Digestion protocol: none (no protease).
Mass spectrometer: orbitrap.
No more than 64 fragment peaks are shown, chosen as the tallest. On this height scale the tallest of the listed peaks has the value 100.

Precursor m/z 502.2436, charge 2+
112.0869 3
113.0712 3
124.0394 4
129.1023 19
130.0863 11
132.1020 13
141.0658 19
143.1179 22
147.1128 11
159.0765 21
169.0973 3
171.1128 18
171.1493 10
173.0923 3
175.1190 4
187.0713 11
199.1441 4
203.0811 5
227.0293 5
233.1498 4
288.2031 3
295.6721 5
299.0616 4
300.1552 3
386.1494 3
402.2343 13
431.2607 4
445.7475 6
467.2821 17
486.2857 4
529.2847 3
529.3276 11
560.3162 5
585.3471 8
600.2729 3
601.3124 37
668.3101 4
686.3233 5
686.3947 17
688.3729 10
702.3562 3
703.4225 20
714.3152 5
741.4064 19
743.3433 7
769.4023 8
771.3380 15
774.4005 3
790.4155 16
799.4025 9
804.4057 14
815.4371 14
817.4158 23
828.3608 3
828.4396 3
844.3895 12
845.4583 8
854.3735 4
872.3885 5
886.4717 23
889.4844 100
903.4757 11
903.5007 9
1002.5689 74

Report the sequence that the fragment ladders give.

The precursor is at m/z 502.2436, its charge is 2+, and its neutral mass is 1002.473 Da.

The y ions, taken from the C-terminus, build up from water plus a proton (19.018):
y1 132.1020: +113.0842 = L/I
y2 233.1498: +101.0478 = T
y 560.3162: +327.1664 = an open gap
y 688.3729: +128.0567 = Q
y 817.4158: +129.0429 = E
Interval from the last y ion to the full peptide (MH+): 186.06 = a gap, perhaps W, or A + D, or E + G

In the b series, reading runs from the N-terminus and begins at a proton (1.007):
b 187.0713: +186.0640 = a gap, perhaps W, or A + D, or E + G
b 600.2729: +413.2016 = an open gap
b 714.3152: +114.0423 = perhaps N, or G + G
b 771.3380: +57.0228 = G
b 872.3885: +101.0505 = T
Last b ion to whole peptide (MH+, less water): 113.08 = L/I

Between the cleavages of b 600.2729 and y 560.3162, by the precursor mass: 156.10 = R

Result: [gap 186.0640]EQR[gap 114.0423]GTL, incomplete where a mass is shown. Read L as L or I.

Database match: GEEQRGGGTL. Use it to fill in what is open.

GE accounts for the 186.0640 gap (calc. 186.064).
GG accounts for the 114.0423 gap (calc. 114.043).
Peptide mass: 1002.473 Da (calculated).

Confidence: almost certain
Fragment assignments: {"y8": 817.4158, "a2": 159.0765, "b8": 771.3380, "y1": 132.1020, "a9": 844.3895, "b2": 187.0713, "y7": 688.3729, "y8-H2O": 799.4025, "a8": 743.3433, "a7": 686.3233, "b9": 872.3885, "b7": 714.3152, "y6": 560.3162, "b9-H2O": 854.3735, "y2": 233.1498, "b5": 600.2729, "immonium R-NH3": 112.0869}
Likely co-fragmented peptide: VVMRDPASK/2 at m/z 501.77, with y1 147.1128, b2 199.1441, y4 402.2343, b4 486.2857, b5 601.3124, b7 769.4023, y7 804.4057, y8 903.4757